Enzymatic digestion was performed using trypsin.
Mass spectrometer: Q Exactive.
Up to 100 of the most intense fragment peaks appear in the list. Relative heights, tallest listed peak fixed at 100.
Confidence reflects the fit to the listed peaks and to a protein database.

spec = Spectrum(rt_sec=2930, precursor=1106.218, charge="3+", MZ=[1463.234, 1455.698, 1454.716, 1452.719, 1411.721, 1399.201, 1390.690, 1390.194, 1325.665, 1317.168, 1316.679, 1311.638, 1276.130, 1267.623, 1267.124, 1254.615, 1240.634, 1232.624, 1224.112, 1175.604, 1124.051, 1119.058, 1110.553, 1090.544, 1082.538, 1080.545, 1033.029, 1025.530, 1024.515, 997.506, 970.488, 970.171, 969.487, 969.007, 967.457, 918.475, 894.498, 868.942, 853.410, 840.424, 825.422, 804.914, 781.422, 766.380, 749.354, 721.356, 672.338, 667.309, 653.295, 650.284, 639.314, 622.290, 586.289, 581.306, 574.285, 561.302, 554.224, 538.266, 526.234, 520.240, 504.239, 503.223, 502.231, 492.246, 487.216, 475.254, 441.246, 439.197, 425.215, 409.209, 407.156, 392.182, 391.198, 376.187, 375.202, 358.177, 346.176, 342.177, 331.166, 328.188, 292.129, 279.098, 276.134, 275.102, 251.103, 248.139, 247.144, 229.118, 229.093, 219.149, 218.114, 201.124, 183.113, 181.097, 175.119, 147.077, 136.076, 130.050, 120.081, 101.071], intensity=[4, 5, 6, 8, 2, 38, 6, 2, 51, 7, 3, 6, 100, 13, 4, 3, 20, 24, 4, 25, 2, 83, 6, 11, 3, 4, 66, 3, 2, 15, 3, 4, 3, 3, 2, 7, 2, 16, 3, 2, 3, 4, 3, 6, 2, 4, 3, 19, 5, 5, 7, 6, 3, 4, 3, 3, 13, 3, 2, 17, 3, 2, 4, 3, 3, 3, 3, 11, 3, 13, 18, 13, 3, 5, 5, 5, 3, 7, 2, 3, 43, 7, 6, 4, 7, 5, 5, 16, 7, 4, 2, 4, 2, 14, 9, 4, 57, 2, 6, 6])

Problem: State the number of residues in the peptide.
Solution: Number of residues: 31.

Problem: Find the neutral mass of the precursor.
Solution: Neutral mass: 3315.632 Da; formula: (m/z − 1.00728) × 3.

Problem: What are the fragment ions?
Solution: Q immonium 101.071, F immonium 120.081, Y immonium 136.076, y1+ 175.119, a2+ 201.124, int FV-CO 219.149, b2+ 229.118, int FV 247.144, int QF-CO 248.139, int SY 251.103, int QF 276.134, int DY 279.098, int YQ 292.129, int QFV 375.202, b3+ 392.182, int DYQ 407.156, y3+ 425.215, int YQF 439.197, a4+ 492.246, b4-H2O+ 502.231, b4+ 520.240, int YQFV 538.266, int DYQF 554.224, y5+ 581.306, a5+ 639.314, b5-NH3+ 650.284, b5+ 667.309, b6-NH3+ 749.354, b6+ 766.380, y7+ 781.422, y14++ 804.914, y15++ 840.424, b7+ 853.410, y16++ 868.942, y8+ 894.498, y17++ 918.475, b8+ 967.457, y18++ 969.007, y19++ 997.506, y20-NH3++ 1024.515, y20++ 1033.029, b9+ 1080.545, y21++ 1090.544, y22-NH3++ 1110.553, y22++ 1119.058, y23++ 1175.604, y24-NH3++ 1224.112, y24++ 1232.624, y11+ 1240.634, y25-H2O++ 1267.124, y25-NH3++ 1267.623, y25++ 1276.130, y26-NH3++ 1317.168, y26++ 1325.665, y27-H2O++ 1390.194, y27-NH3++ 1390.690, y27++ 1399.201, y13+ 1452.719, y28-NH3++ 1454.716, y28++ 1463.234

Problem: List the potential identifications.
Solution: LDYQFVSNIGDAGTVGARPDNTMLSLGVSYR
Conf.: 99%
Runners-up: none close

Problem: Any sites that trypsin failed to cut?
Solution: No.

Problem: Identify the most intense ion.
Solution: Identity of m/z 1276.130: y25++ - the last 25 residues (SNIGDAGTVGARPDNTMLSLGVSYR), charge 2+.

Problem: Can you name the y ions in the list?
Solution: y1, y3, y5, y7, y8, y11, y13, y14, y15, y16, y17, y18, y19, y20, y21, y22, y23, y24, y25, y26, y27 and y28.